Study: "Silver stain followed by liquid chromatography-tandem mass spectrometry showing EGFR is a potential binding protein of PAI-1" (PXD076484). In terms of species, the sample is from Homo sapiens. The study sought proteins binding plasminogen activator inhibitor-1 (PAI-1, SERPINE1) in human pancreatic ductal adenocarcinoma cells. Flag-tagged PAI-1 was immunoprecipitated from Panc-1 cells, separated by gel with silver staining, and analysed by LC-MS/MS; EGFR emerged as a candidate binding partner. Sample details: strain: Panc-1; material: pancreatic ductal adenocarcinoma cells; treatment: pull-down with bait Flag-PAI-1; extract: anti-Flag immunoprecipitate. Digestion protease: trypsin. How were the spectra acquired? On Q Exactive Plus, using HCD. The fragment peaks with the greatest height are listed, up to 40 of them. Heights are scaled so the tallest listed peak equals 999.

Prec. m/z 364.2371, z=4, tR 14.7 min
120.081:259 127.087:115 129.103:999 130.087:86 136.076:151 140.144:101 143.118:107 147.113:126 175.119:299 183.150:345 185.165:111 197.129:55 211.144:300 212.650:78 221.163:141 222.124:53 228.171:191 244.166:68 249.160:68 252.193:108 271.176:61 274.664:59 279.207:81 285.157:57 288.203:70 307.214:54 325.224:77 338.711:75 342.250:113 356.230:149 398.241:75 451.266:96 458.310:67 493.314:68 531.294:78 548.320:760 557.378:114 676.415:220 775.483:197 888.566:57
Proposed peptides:
- VKQLPLVKPYLR (confident, 99%)
Modifications: none; Elemental formula: C70H120N18O15; Monoisotopic mass: 1452.9181 Da; Bond coverage: 10 of 11; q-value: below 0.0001; Organism: Homo sapiens; Measured neutral mass: 1452.919 Da
Identified fragments:
y1: 175.12
y2: 288.20
y3: 451.27
y4: 548.32
y4^2: 274.66
y5: 676.42
y5^2: 338.71
y6: 775.48
y7: 888.57
y8^2: 493.31
b2: 228.17
b3: 356.23
y2-17: 271.18
y4-17: 531.29
b2-17: 211.14
int(VKP): 325.22
Y immonium: 136.08